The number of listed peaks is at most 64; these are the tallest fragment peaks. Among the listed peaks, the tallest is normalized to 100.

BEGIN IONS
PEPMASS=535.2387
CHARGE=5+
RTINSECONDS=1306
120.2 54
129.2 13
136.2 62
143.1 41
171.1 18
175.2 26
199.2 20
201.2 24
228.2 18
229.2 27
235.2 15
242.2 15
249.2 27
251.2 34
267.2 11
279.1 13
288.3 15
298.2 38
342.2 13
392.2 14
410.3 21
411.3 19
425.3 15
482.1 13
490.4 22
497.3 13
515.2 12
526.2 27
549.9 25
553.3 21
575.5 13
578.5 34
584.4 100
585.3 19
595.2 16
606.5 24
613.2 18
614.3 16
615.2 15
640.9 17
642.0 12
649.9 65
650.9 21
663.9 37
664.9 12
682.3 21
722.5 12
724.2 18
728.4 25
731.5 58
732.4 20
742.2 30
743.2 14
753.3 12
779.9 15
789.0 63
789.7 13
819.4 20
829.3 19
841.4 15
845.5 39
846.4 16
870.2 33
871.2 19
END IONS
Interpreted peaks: 175.2 y1 | 288.3 y2 | 425.3 y3 | 553.3 y4 | 682.3 y5 | 819.4 y6 | 410.3 y6++ | 490.4 y7++ | 584.4 y9++ | 649.9 y10++ | 731.5 y11++ | 789.0 y12++ | 845.5 y13++ | 298.2 b2 | 526.2 b4 | 613.2 b5 | 742.2 b6 | 870.2 b8 | 606.5 b11++ | 753.3 b13++ | 595.2 b5-H2O | 136.2 Y immonium | 743.2 b6 M+1 | 871.2 b8 M+1
Ranked matches:
- C[+57.0215]HLDSEAGILDYMTSC[+57.0215]HEQHLR (99%)
Molecular formula: C110H170N34O38S3
Share of listed intensity explained: 50%
Taxon: Drosophila melanogaster
Order taken from the database: C1-H2, L3-D4, A7-G8, T14-S15

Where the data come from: Organisms in this study: Drosophila melanogaster and Homo sapiens. Enzymatic digestion was performed using trypsin. Instrument | Orbitrap Fusion. Fragment masses are of low resolution, good to about 0.5 m/z.